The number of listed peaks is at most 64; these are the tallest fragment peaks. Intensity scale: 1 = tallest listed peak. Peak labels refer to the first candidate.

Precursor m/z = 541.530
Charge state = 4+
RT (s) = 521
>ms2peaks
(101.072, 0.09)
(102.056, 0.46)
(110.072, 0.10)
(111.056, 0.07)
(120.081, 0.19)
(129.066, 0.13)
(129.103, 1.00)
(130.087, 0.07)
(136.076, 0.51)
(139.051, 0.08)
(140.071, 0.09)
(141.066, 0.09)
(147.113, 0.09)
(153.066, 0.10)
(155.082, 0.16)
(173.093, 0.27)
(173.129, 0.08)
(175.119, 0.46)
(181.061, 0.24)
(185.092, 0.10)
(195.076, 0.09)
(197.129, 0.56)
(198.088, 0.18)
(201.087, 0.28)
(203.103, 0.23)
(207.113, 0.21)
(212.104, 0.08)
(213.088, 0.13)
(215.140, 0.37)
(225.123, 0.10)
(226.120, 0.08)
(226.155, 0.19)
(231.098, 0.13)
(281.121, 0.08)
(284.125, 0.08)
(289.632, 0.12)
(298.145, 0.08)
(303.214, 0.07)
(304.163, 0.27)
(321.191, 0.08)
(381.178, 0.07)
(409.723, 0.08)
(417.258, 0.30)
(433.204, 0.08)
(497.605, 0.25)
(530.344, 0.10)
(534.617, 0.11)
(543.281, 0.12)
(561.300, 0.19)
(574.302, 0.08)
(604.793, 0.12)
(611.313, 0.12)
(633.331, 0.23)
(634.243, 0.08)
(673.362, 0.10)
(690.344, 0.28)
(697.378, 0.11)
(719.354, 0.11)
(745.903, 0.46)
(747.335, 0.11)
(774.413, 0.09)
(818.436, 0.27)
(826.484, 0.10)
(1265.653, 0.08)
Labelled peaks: 175.119 y1 +R, 304.163 y2 +E, 433.204 y3 +E, 561.300 y4 +K, 690.344 y5 +E, 818.436 y6 +K, 409.723 y6++, 1265.653 y10, 633.331 y10++, 697.378 y11++ +K, 745.903 y12++ +P, 497.605 y12+++, 574.302 y14+++ +TE, 225.123 b2-H2O, 102.056 a1, 215.140 a2, 120.081 immonium F
ID: ELAETEPKFNSVKEKEER - 0.99
PTMs: none | Elemental formula: C93H151N25O34 | Calculated monoisotopic mass: 2162.0855 Da | Protein: Structural maintenance of chromosomes protein 3 (SMC3, Q9UQE7) | Protein positions: 343-360 | Organism: Homo sapiens | Neutral mass: 2162.091 Da

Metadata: The sample analysed here came from Homo sapiens. The sample: material: peripheral blood mononuclear cells; treatment: inflammatory stimulation plus dexamethasone; extract: nuclear proteins; method: Q Exactive LC-MS/MS. Protease used: trypsin. Fragmentation by HCD.